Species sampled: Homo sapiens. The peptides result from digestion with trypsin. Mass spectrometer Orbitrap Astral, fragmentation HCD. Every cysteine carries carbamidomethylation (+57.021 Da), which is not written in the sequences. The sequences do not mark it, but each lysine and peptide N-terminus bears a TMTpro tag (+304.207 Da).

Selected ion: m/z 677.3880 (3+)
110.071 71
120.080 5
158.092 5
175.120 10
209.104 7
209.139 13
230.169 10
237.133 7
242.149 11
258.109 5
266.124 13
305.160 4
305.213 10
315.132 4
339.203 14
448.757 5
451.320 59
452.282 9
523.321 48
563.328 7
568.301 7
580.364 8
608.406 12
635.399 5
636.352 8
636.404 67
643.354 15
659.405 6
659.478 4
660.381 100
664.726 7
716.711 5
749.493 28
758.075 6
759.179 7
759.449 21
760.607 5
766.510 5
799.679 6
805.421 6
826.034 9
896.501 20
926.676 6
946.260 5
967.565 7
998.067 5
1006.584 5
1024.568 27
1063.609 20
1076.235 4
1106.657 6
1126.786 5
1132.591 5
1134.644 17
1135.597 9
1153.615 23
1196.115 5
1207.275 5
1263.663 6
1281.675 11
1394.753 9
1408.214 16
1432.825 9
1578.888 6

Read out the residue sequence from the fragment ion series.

The precursor, m/z 677.3880 with charge state 3+, has neutral mass 2029.142 Da.

The y series goes from the C-terminus, and its starting value is water plus a proton (19.018):
y1 175.120: +156.102 = R
y? 563.328: +388.208 = a gap that this step does not resolve
y? 660.381: +97.053 = P
y? 759.449: +99.068 = V
y? 896.501: +137.052 = H
y? 1024.568: +128.067 = a gap that may be Q, or A + G (this step gives no order)
y? 1153.615: +129.047 = E
y? 1281.675: +128.060 = Q
y? 1394.753: +113.078 = L/I
y? 1578.888: +184.135 = a gap that may be A + L/I (this step gives no order)
The gap from the last y ion to the whole peptide (MH+) is 451.26, which corresponds to F with the terminal +304.21

b series, N-terminal residue first, counted from a proton (1.007):
b1 452.282: +451.275 = F with the terminal +304.21
b2 523.321: +71.039 = A
b3 636.404: +113.083 = L/I
b4 749.493: +113.089 = L/I
b6 1006.584: +257.091 = a gap that may be C(+57.02) + P, or E + Q (this step gives no order)
b7 1063.609: +57.025 = G
b8 1134.644: +71.035 = A

The steps fix FALLQEGAHVP[gap 388.208]R, where a mass stands for residues that they leave open. Read L as L or I.

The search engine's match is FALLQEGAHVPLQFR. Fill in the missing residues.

- LQF: calculated 388.211, observed 388.208
Calculated mass 2029.143 Da; observed 2029.142 Da.

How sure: 99%
Assignments:
y5 660.381
immonium H 110.071
b3 636.404
b2 523.321
b4 749.493
y9 1024.568
y10 1153.615
y6 759.449
b7 1063.609
y7 896.501
b8 1134.644
y5-NH3 643.354
internal PLQ 339.203
internal HV-CO 209.139
internal GAH 266.124
a3 608.406
y11 1281.675
internal LQ 242.149
tag ion 305.213
y1 175.120
y10-H2O 1135.597
b1 452.282
y12 1394.753
b9++ 636.352
internal HV 237.133
internal AH 209.104
y8 967.565
y4 563.328
y10-H2O++ 568.301
a8 1106.657
y11-H2O 1263.663
y14 1578.888
y1-NH3 158.092
b6 1006.584
internal QE 258.109
immonium F 120.080
y7++ 448.757
internal QEG 315.132
y2-NH3 305.160